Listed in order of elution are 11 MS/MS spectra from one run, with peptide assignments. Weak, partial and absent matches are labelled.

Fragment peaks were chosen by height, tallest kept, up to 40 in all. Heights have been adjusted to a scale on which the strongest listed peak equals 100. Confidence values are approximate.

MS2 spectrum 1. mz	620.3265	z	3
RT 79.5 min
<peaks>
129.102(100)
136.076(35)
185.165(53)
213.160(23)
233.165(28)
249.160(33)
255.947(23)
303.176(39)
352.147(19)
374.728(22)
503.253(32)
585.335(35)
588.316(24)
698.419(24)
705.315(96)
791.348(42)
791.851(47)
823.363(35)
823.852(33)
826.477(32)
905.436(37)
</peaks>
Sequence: no peptide assigned

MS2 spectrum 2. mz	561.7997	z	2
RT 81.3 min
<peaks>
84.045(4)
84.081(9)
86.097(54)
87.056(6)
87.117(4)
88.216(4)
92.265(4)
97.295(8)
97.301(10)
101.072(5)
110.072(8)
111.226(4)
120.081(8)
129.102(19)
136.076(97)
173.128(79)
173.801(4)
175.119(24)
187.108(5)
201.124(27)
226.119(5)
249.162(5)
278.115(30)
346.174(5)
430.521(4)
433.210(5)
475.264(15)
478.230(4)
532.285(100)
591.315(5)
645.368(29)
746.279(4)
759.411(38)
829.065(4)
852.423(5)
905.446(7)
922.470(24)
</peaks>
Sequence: SLYNLGGSK(fo)R (fairly confident)
Elemental formula: C48H79N15O16; Theoretical neutral mass: 1121.5829 Da; Organism: Homo sapiens; Order not fixed by the main ion series: S1-L2, G7-K9
Fragment matches:
175.119,y1
475.264,y4
532.285,y5
645.368,y6
759.411,y7
922.470,y8
201.124,b2
478.230,b4
591.315,b5
905.446,y8-NH3
346.174,b3-H2O
173.128,a2
278.115,int. YN
86.097,L/I immonium
87.056,N immonium
136.076,Y immonium

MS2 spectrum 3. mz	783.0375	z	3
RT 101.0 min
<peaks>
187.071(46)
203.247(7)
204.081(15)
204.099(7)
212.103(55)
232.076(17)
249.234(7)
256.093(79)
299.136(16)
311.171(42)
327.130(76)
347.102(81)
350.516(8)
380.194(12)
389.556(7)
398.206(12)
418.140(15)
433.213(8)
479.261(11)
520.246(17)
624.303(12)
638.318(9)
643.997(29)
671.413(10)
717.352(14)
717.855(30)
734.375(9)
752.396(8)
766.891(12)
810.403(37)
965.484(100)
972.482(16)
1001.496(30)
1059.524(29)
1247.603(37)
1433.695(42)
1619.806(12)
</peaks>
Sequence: GEC(cam)APNVSVSVSTSHTTISGGGSR (confident)
Elemental formula: C93H155N31O38S; Theoretical neutral mass: 2346.0870 Da; Organism: Homo sapiens; Order not fixed by the main ion series: G1-E2, P5-V7, S10-V11, S12-T13, H15-T16, T17-I18, G20-R24
Fragment matches:
433.213,y5
520.246,y6
734.375,y8
972.482,y10
1059.524,y11
1247.603,y13
624.303,y13++
1433.695,y15
717.352,y15++
766.891,y16++
1619.806,y17
810.403,y17++
965.484,y20++
187.071,b2
347.102,b3
418.140,b4
204.081,int. C(cam)A-CO
212.103,int. PN
232.076,int. C(cam)A
311.171,int. PNV
398.206,int. PNVS

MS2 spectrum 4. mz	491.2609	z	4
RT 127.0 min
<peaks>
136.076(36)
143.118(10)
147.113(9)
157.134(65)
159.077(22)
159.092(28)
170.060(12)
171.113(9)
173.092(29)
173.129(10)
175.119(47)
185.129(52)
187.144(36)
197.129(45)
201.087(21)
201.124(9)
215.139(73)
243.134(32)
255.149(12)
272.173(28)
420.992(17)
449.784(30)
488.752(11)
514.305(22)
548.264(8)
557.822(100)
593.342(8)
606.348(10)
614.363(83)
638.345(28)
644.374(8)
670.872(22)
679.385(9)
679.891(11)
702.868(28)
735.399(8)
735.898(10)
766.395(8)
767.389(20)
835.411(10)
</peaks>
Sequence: LAELEEALQKAKQDM(ox)AR via the M+2 peak (fairly confident)
Elemental formula: C82H142N24O29S; Theoretical neutral mass: 1959.0095 Da; Organism: Homo sapiens; Order not fixed by the main ion series: L1-A2, E3-L4, A7-K10, A11-A16
Fragment matches:
175.119,y1
835.411,y7
638.345,y11++
702.868,y12++
767.389,y13++
185.129,b2
606.348,y11-CH4SO++
670.872,y12-CH4SO++
157.134,a2

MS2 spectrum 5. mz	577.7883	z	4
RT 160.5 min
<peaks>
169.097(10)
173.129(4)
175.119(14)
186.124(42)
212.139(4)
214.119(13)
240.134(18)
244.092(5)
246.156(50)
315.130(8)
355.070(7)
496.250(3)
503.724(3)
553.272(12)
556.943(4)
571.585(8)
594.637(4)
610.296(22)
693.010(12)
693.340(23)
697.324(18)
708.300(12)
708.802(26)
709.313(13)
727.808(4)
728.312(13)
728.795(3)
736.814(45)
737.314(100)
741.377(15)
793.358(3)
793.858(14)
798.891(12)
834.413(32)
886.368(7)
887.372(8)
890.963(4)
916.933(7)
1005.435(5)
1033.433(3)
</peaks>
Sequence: NVQDAIADAEQ(deam)RGEHALKDAR (leaning) or NVQDAIADAEQR(cit)GEHALKDAR (doubtful)
Fragment matches, taking the likeliest candidate:
175.119,y1
246.156,y2
741.377,y13++
798.891,y14++
834.413,y15++
214.119,b2
186.124,a2
315.130,int. QDA

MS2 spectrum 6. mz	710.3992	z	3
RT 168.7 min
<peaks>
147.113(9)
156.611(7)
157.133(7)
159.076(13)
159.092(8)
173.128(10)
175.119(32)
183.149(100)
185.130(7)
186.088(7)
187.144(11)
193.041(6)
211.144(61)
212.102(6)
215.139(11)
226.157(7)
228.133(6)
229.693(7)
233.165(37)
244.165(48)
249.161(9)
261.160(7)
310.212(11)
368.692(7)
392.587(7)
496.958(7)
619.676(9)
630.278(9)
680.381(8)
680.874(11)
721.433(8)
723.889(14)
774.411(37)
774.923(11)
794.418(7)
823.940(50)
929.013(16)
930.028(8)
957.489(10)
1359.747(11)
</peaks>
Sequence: TGIPIVTSPYQIHFTKTPK via the M+1 peak (confident)
Elemental formula: C100H158N24O27; Theoretical neutral mass: 2127.1728 Da; Organism: Bos taurus; Order not fixed by the main ion series: T1-G2, P4-I5, P9-H13, F14-T17
Fragment matches:
147.113,y1
244.165,y2
721.433,y6
1359.747,y11
680.381,y11++
723.889,y12++
774.411,y13++
823.940,y14++
929.013,y16++
619.676,y16+++
159.076,b2
310.212,int. PIV

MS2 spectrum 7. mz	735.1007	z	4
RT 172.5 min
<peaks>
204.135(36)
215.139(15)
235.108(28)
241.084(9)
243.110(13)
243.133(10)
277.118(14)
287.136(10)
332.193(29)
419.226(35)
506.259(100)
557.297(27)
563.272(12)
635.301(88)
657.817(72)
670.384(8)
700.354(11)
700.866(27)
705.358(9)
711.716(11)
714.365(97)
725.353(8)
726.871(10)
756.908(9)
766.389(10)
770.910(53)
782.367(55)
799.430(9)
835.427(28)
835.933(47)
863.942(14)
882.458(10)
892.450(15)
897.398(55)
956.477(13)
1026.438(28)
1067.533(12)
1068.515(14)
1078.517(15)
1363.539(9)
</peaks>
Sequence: LEK(cam)EIETYHNLLEGGQEDFESSGAGK (tentative) or LEKE(cam)IETYHNLLEGGQEDFESSGAGK (doubtful)
Fragment matches, taking the likeliest candidate:
204.135,y2
332.193,y4
419.226,y5
506.259,y6
635.301,y7
782.367,y8
897.398,y9
1026.438,y10
243.133,b2
557.297,b4
670.384,b5
799.430,b6
657.817,b10++
714.365,b11++
770.910,b12++
835.427,b13++
863.942,b14++
892.450,b15++
956.477,b16++
1078.517,b18++
882.458,b7-H2O
705.358,b11-H2O++
215.139,a2
243.110,int. GGQ
277.118,int. FE
835.933,b13++ isotope

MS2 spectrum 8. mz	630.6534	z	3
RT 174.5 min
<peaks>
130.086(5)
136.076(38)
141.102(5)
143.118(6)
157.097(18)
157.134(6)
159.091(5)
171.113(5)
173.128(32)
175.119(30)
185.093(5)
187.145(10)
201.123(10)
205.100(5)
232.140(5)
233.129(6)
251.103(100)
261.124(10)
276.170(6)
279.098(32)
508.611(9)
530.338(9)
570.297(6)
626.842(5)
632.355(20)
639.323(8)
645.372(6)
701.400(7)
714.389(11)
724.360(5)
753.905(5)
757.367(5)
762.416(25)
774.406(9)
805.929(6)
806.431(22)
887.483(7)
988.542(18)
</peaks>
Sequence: DYSPYFKTIEDLRNK via the M+1 peak (confident)
Elemental formula: C86H129N21O27; Theoretical neutral mass: 1887.9367 Da; Order not fixed by the main ion series: D1-Y2, P4-Y5, F6-K7, L12-K15
Fragment matches:
530.338,y4
645.372,y5
774.406,y6
887.483,y7
988.542,y8
632.355,y10++
762.416,y12++
508.611,y12+++
805.929,y13++
279.098,b2
130.086,y1-NH3
753.905,y12-NH3++
251.103,a2
157.097,int. SP-CO
185.093,int. SP
233.129,int. PY-CO
261.124,int. PY
276.170,int. FK
136.076,Y immonium
806.431,y13++ isotope

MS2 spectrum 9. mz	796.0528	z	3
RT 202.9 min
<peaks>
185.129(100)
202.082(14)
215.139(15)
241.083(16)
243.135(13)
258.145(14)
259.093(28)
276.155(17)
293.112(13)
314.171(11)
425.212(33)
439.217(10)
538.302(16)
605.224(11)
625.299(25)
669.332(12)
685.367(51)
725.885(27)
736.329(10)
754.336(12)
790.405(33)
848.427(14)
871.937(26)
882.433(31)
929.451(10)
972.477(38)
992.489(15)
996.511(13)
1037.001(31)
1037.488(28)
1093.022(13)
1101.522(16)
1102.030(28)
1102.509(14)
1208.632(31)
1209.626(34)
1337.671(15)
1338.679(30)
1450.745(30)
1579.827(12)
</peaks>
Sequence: ALEESNYELEGK(fo)IKEWYEK (fairly confident)
Elemental formula: C108H160N24O37; Theoretical neutral mass: 2385.1376 Da; Organism: Homo sapiens; Order not fixed by the main ion series: A1-L2, S5-N6, G11-I13, E18-K19
Fragment matches:
276.155,y2
439.217,y3
625.299,y4
754.336,y5
882.433,y6
1208.632,y9
1337.671,y10
669.332,y10++
1450.745,y11
725.885,y11++
1579.827,y12
790.405,y12++
871.937,y13++
972.477,y15++
1037.001,y16++
1101.522,y17++
185.129,b2
314.171,b3
258.145,y2-H2O
736.329,y5-H2O
1093.022,y17-NH3++
202.082,int. SN
215.139,int. LE-CO
241.083,int. EE-H2O
243.135,int. LE
259.093,int. EE
293.112,int. YE
1102.030,y17++ isotope
1209.626,y9 isotope

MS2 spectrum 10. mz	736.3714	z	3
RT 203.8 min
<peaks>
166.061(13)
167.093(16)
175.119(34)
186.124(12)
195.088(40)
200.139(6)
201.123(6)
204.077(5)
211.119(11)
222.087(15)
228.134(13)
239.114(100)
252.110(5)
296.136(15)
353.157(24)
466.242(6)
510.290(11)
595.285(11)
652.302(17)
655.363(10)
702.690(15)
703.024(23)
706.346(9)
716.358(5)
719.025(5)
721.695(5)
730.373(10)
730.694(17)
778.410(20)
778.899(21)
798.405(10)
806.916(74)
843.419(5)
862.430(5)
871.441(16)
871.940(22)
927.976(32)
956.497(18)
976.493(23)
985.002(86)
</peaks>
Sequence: THNLEPYFE(cam)SFINNLRR (doubtful)
Fragment matches:
175.119,y1
510.290,y8++
806.916,y12++
871.441,y13++
927.976,y14++
985.002,y15++
702.690,y16+++
239.114,b2
353.157,b3
466.242,b4
595.285,b5
655.363,y5-NH3
798.405,y12-NH3++
862.430,y13-H2O++
976.493,y15-NH3++
211.119,a2
730.373,p-H2O+++
730.694,p-NH3+++
200.139,int. NL-CO
228.134,int. NL
252.110,int. HN
703.024,y16+++ isotope
871.940,y13++ isotope

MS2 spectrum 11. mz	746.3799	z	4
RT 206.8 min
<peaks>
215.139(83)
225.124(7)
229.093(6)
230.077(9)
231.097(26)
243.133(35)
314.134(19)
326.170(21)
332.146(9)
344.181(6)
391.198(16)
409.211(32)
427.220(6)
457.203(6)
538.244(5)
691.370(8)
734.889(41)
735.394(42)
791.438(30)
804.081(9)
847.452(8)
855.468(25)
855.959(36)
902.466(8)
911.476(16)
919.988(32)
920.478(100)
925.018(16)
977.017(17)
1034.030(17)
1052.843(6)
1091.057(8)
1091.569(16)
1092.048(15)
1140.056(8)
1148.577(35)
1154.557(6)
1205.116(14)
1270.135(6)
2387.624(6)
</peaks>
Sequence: ELTTEIDNNIEQ(deam)ISSYKSEITELRR (fairly confident)
Elemental formula: C126H208N34O49; Theoretical neutral mass: 2981.4829 Da; Organism: Homo sapiens; Order not fixed by the main ion series: E1-L2, T4-E5, S15-R25
Fragment matches:
691.370,y11++
734.889,y12++
791.438,y13++
855.959,y14++
920.478,y15++
977.017,y16++
1034.030,y17++
1091.057,y18++
1148.577,y19++
1205.116,y20++
243.133,b2
344.181,b3
847.452,y14-NH3++
911.476,y15-H2O++
1140.056,y19-NH3++
225.124,b2-H2O
326.170,b3-H2O
427.220,b4-H2O
215.139,a2
229.093,int. NN
230.077,int. DN
231.097,int. TE
314.134,int. TTE-H2O
332.146,int. TTE
457.203,int. IDNN
735.394,y12++ isotope

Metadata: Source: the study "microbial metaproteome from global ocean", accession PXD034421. Source species: Escherichia coli. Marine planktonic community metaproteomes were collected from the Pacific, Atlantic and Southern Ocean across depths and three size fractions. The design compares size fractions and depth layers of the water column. Experimental condition: material: seawater plankton. The proteins were cleaved with trypsin. Instrument for these spectra: Q Exactive.